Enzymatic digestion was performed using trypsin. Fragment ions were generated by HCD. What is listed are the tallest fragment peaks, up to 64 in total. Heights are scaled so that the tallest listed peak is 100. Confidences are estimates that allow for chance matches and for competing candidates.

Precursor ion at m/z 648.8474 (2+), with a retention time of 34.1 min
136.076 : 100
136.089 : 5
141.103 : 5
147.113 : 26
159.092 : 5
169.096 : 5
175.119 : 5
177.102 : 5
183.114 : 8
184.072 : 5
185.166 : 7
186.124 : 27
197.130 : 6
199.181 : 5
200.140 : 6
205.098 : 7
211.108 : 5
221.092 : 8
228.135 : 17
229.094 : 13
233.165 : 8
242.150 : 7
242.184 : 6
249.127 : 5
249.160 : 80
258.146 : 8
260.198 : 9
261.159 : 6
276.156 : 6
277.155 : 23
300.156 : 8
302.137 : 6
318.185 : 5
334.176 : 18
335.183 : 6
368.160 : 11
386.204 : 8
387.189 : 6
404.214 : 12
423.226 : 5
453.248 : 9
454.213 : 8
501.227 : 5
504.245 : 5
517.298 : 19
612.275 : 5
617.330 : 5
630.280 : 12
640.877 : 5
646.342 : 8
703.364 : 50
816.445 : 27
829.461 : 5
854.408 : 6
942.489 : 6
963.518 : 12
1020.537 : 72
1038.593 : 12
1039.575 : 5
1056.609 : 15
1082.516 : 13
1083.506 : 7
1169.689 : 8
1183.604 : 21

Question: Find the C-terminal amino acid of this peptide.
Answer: Lysine (K)

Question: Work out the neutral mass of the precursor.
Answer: 1295.680 Da, the result of (m/z minus 1.00728) times 2.

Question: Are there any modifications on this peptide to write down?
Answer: Negative.

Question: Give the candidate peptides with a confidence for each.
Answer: IYGFLGELQEK
Confidence in the match: very high
Lower-ranked matches: nothing close

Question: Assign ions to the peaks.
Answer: {"136.08": "imm Y", "147.11": "y_1", "177.10": "int. GF-CO", "205.10": "int. GF", "221.09": "int. YG", "233.17": "int. FL-CO", "242.15": "int. LQ", "249.16": "a_2", "258.15": "y_2-H2O", "261.16": "int. FL", "276.16": "y_2", "277.16": "b_2", "300.16": "int. LGE", "334.18": "b_3", "368.16": "int. YGF", "386.20": "y_3-H2O", "387.19": "y_3-NH3", "404.21": "y_3", "517.30": "y_4", "646.34": "y_5", "703.36": "y_6", "816.45": "y_7", "963.52": "y_8", "1020.54": "y_9", "1183.60": "y_10"}

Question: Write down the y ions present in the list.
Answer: y1, y2, y3, y4, y5, y6, y7, y8, y9 and y10.

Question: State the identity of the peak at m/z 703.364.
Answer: m/z 703.364 corresponds to y_6, i.e. the last 6 residues (GELQEK), charge 1+.